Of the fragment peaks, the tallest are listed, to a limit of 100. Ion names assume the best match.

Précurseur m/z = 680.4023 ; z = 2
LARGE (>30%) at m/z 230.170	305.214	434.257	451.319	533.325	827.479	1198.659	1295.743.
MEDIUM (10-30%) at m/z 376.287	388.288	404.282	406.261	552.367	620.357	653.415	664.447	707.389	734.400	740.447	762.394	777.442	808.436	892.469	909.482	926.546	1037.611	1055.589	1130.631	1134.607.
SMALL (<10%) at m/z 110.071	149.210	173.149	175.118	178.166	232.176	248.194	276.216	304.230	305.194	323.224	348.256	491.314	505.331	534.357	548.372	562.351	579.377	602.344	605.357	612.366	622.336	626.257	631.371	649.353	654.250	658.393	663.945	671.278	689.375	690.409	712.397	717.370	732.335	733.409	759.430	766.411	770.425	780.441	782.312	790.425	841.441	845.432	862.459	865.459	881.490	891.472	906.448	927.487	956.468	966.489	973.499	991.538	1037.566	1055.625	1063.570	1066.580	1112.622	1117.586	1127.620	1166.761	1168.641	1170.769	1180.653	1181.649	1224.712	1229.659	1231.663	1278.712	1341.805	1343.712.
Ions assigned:
  305.214 tag ion
  406.261 a_1
  434.257 b_1
  451.319 y_1
  505.331 a_2
  533.325 b_2
  534.357 y_2-18
  552.367 y_2
  602.344 b_3-18
  620.357 b_3
  653.415 y_3
  689.375 b_4-18
  707.389 b_4
  740.447 y_4
  780.441 a_5
  790.425 b_5-18
  808.436 b_5
  827.479 y_5
  881.490 a_6
  891.472 b_6-18
  909.482 b_6
  926.546 y_6
Peptide matches: {"(+304.21)-EVSSTTK(+304.21)": "99%"}
Molecular formula: C46[13C]14H104N10[15N]4O20 | Theoretical neutral mass: 1358.7902 Da | Precursor error: -0.1 ppm | Intensity explained: 40% | Cleavages seen: 6 of 6 | From protein: Receptor-interacting serine/threonine-protein kinase 1 (Ripk1, Q60855) | Protein's organism: Mus musculus | Measured neutral mass: 1358.790 Da | Order not fixed by the main ion series: none

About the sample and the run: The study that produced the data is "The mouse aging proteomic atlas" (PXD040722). Taxonomy: Mus musculus. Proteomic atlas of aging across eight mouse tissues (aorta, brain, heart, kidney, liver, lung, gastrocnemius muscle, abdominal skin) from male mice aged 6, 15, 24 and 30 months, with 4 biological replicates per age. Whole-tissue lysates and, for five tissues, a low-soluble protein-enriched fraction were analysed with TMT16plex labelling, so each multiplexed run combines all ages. The digestion used trypsin. The measurements were made on Orbitrap Fusion Lumos.